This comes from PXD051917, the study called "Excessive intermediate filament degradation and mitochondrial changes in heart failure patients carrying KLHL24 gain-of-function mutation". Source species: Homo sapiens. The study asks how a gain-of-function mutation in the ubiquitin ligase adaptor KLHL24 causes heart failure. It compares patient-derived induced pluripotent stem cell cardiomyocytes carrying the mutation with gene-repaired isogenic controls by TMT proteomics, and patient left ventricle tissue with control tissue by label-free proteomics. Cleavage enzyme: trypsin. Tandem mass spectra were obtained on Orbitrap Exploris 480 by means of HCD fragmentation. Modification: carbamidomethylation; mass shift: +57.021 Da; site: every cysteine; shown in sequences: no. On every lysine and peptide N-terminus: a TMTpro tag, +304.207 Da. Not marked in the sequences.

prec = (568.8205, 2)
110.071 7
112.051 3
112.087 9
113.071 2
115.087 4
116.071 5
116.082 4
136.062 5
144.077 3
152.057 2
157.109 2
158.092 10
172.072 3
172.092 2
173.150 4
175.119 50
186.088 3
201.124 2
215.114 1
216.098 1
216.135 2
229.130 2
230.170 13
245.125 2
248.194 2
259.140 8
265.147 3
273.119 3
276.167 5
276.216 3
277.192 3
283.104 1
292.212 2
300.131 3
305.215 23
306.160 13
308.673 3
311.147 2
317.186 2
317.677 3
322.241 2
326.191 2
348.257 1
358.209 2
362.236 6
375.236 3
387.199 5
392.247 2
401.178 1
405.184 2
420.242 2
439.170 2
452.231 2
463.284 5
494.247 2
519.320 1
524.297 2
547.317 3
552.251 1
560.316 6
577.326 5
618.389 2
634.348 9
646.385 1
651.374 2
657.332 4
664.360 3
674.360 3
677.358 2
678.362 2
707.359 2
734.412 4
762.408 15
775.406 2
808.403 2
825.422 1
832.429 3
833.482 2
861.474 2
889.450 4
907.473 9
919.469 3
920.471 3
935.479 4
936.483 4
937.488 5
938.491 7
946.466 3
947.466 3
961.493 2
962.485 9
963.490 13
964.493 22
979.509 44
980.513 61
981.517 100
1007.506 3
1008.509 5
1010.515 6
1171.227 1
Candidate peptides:
1. GTNGQVTR (0.99)
Mods: only the fixed ones; Theoretical neutral mass: 1135.6270 Da; Cleavages seen: 7 of 7; From protein: Polyadenylate-binding protein-interacting protein 1 (PAIP1, Q9H074); Species: Homo sapiens; Order not fixed by the main ion series: none
Ion assignments:
imm(R-NH3)	112.087
y_1-H2O	157.109
y_1-NH3	158.092
y_1	175.119
y_2-NH3	259.140
int(TNG)	273.119
y_2	276.167
int(NGQ)	300.131
cleaved tag	305.215
y_3-NH3	358.209
b_1	362.236
y_3	375.236
int(TNGQ)	401.178
b_2	463.284
y_5	560.316
b_3	577.326
b_4	634.348
y_6-NH3	657.332
y_6	674.360
a_5	734.412
b_5	762.408
y_7	775.406
a_6	833.482
b_6	861.474